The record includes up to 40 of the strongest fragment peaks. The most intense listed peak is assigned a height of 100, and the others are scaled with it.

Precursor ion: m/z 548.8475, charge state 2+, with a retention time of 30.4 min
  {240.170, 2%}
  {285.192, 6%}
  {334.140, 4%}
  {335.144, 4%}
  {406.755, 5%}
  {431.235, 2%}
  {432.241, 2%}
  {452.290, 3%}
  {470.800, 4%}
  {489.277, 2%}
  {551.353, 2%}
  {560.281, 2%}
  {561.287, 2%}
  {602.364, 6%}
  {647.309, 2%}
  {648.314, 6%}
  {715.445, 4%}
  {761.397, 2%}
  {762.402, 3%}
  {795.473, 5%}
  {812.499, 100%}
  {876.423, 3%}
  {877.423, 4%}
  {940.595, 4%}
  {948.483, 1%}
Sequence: [Carbamidomethyl]-VKPLLQVSR
Probability: 0.85
PTMs: carbamidomethylation on the N-terminus; Monoisotopic mass: 1095.6764 Da; Mass error: +3.7 ppm; Backbone bonds with an ion: 5 of 8; Taxon: Homo sapiens; Residues the ladder does not order: Q6-R9
Fragment assignments:
  {240.170, 2%} ?
  {285.192, 6%} b2
  {334.140, 4%} ?
  {335.144, 4%} ?
  {406.755, 5%} y7²⁺
  {431.235, 2%} ?
  {432.241, 2%} ?
  {452.290, 3%} int PLLQ
  {470.800, 4%} y8²⁺
  {489.277, 2%} y4
  {551.353, 2%} int PLLQV
  {560.281, 2%} ?
  {561.287, 2%} ?
  {602.364, 6%} y5
  {647.309, 2%} ?
  {648.314, 6%} ?
  {715.445, 4%} y6
  {761.397, 2%} ?
  {762.402, 3%} ?
  {795.473, 5%} y7-NH3
  {812.499, 100%} y7
  {876.423, 3%} ?
  {877.423, 4%} ?
  {940.595, 4%} y8
  {948.483, 1%} ?

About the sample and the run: The biological material was derived from Homo sapiens. Recorded for this sample: strain: FreeStyle 293-F; material: cells; treatment: vehicle (DMSO); time: 10 min. The peptides result from digestion with trypsin.